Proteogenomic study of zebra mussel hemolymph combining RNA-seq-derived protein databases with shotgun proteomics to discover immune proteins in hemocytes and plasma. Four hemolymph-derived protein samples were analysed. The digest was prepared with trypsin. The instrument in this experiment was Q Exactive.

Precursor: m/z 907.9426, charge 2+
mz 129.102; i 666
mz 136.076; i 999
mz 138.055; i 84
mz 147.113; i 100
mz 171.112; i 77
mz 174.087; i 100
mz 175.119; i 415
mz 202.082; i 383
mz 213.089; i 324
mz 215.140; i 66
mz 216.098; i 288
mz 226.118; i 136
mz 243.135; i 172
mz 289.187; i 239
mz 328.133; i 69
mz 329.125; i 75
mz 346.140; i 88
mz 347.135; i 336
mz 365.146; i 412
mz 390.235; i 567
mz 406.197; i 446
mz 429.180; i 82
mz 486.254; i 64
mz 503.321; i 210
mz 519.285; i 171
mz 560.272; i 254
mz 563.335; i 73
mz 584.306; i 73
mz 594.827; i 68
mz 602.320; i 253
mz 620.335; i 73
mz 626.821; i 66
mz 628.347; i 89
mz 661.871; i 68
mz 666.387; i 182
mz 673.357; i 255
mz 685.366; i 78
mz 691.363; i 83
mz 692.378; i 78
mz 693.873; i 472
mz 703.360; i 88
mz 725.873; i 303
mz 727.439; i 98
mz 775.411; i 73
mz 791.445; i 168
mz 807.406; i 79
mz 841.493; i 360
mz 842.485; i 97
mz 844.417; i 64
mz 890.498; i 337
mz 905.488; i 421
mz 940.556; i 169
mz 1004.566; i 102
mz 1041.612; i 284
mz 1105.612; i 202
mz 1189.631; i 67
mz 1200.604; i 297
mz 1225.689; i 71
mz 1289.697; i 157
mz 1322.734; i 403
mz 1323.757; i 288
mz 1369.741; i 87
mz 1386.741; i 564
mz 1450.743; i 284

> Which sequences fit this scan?
NSYPTM[Oxidation]TVNVELM[Oxidation]KR, probability 99%

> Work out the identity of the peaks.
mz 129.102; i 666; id ?
mz 136.076; i 999; id Imm-Y
mz 138.055; i 84; id ?
mz 147.113; i 100; id ?
mz 171.112; i 77; id ?
mz 174.087; i 100; id a2
mz 175.119; i 415; id y1
mz 202.082; i 383; id b2
mz 213.089; i 324; id ?
mz 215.140; i 66; id ?
mz 216.098; i 288; id ?
mz 226.118; i 136; id ?
mz 243.135; i 172; id ?
mz 289.187; i 239; id ?
mz 328.133; i 69; id ?
mz 329.125; i 75; id ?
mz 346.140; i 88; id ?
mz 347.135; i 336; id b3-H2O
mz 365.146; i 412; id b3
mz 390.235; i 567; id ?
mz 406.197; i 446; id ?
mz 429.180; i 82; id ?
mz 486.254; i 64; id ?
mz 503.321; i 210; id ?
mz 519.285; i 171; id ?
mz 560.272; i 254; id ?
mz 563.335; i 73; id y4
mz 584.306; i 73; id ?
mz 594.827; i 68; id y10-CH4SO^2
mz 602.320; i 253; id ?
mz 620.335; i 73; id ?
mz 626.821; i 66; id y10^2
mz 628.347; i 89; id ?
mz 661.871; i 68; id ?
mz 666.387; i 182; id ?
mz 673.357; i 255; id ?
mz 685.366; i 78; id ?
mz 691.363; i 83; id ?
mz 692.378; i 78; id y5
mz 693.873; i 472; id y12-CH4SO^2
mz 703.360; i 88; id ?
mz 725.873; i 303; id y12^2
mz 727.439; i 98; id ?
mz 775.411; i 73; id y13-CH4SO^2
mz 791.445; i 168; id y6
mz 807.406; i 79; id y13^2
mz 841.493; i 360; id y7-CH4SO
mz 842.485; i 97; id ?
mz 844.417; i 64; id ?
mz 890.498; i 337; id ?
mz 905.488; i 421; id y7
mz 940.556; i 169; id y8-CH4SO
mz 1004.566; i 102; id y8
mz 1041.612; i 284; id y9-CH4SO
mz 1105.612; i 202; id y9
mz 1189.631; i 67; id ?
mz 1200.604; i 297; id ?
mz 1225.689; i 71; id ?
mz 1289.697; i 157; id y11-CH4SO
mz 1322.734; i 403; id ?
mz 1323.757; i 288; id ?
mz 1369.741; i 87; id ?
mz 1386.741; i 564; id y12-CH4SO
mz 1450.743; i 284; id y12

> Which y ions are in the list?
y1, y4, y5, y6, y7, y8, y9, y10, y12 and y13.

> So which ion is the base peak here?
m/z 136.076: Imm-Y, the immonium ion of tyrosine.